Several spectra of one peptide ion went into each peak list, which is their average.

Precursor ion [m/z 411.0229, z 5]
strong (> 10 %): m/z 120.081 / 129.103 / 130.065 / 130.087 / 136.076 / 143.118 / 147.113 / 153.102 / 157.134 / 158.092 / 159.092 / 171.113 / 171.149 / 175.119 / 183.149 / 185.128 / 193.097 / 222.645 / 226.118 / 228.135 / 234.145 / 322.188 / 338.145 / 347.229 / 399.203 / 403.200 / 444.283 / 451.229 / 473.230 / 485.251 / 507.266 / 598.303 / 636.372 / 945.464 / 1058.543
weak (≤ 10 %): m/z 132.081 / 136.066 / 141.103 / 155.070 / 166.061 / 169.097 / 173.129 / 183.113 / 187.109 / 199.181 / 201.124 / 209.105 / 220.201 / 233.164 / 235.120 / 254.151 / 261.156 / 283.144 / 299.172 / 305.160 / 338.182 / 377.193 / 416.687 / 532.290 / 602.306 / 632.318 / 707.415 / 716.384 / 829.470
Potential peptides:
- AHNSGHEVLIHLPMAPLSK	99%
Molecular formula: C91H147N27O25S | Theoretical neutral mass: 2050.0782 Da | Bond coverage: 9 of 18 | Residues the ladder does not order: A1-H2, N3-V8, L12-A15
Fragment matches:
| m/z | ion |
|---|---|
| 147.113 | y_1+ +K |
| 234.145 | y_2+ +S |
| 347.229 | y_3+ +L |
| 444.283 | y_4+ +P |
| 222.645 | y_4++ |
| 209.105 | b_2+ +AH |
| 416.687 | b_8++ |
| 945.464 | b_9+ +L |
| 473.230 | b_9++ |
| 1058.543 | b_10+ +I |
| 598.303 | b_11++ +H |
| 399.203 | b_11+++ |
| 129.103 | y_1-H2O+ |
| 130.087 | y_1-NH3+ |

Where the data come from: Taxon: Escherichia coli. The experiment used HCD for fragmentation.